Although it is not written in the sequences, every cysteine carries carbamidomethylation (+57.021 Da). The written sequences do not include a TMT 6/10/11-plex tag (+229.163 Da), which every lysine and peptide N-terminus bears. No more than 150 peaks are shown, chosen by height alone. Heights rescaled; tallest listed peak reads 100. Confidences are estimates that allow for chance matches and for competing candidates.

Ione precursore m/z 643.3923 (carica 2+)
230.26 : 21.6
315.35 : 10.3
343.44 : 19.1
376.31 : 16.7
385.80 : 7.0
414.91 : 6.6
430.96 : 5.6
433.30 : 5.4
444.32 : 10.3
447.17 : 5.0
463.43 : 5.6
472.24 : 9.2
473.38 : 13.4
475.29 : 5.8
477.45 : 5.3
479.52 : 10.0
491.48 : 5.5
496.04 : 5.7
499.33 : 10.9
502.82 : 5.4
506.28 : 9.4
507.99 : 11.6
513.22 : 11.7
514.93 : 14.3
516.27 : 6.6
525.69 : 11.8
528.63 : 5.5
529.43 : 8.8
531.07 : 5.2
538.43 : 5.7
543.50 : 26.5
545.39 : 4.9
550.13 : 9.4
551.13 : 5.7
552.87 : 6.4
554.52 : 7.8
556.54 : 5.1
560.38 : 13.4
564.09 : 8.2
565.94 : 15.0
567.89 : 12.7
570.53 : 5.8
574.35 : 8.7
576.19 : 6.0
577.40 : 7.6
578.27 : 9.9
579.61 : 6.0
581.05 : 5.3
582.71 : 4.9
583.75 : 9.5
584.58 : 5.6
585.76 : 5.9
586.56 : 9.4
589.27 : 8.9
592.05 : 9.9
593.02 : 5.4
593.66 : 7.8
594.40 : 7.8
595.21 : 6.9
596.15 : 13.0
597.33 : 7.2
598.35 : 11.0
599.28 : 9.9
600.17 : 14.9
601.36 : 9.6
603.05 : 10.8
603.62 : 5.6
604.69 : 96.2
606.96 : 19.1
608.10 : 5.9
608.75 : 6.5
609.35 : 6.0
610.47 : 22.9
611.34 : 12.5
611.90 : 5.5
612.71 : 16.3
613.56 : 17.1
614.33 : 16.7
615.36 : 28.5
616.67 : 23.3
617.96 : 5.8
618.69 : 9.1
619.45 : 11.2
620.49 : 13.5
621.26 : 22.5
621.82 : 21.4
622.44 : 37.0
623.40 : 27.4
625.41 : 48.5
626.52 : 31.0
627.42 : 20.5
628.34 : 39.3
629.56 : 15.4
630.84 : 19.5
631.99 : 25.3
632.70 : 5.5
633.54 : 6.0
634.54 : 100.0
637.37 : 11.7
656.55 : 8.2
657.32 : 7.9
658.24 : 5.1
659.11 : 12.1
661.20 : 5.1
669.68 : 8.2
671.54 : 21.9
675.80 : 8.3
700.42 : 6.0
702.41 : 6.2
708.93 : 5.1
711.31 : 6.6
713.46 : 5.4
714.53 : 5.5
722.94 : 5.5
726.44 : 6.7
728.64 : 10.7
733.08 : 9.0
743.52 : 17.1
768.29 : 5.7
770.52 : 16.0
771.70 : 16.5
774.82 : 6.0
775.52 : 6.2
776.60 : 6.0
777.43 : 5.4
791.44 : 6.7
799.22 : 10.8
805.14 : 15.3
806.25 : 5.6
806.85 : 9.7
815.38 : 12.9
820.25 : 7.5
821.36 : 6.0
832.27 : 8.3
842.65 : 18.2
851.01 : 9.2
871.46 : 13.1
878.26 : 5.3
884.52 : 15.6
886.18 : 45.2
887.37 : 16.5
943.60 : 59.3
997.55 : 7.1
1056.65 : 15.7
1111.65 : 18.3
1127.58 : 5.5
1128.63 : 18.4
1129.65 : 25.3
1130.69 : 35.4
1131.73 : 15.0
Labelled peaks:
615.36 → y5
743.52 → y6 +Q
842.65 → y7 +V
943.60 → y8 +T
343.44 → b1 +L
444.32 → b2 +T
543.50 → b3 +V
671.54 → b4 +Q
770.52 → b5 +V
499.33 → y4-17
726.44 → y6-17
315.35 → a1
634.54 → precursor-18^2
Best match: LTVQVNLNR - very strong, 99%
Modified residues: only the fixed ones
Calculated monoisotopic mass: 1284.7717 Da
Mass error: -1.3 ppm
Protein match: General transcription factor 3C polypeptide 4 (Gtf3c4, Q8BMQ2)
Protein positions: 187-195
Residues whose order the peaks leave open: N6-R9

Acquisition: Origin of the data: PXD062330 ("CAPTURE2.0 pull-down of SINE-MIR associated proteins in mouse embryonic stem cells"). Source species: Mus musculus. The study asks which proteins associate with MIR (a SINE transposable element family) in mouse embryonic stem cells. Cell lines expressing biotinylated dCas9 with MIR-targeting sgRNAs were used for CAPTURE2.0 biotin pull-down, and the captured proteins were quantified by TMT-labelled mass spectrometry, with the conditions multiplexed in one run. The peptides come from proteins digested with trypsin. Tandem mass spectra were obtained on Orbitrap Eclipse by means of CID fragmentation. Fragment m/z values are accurate only to about 0.5.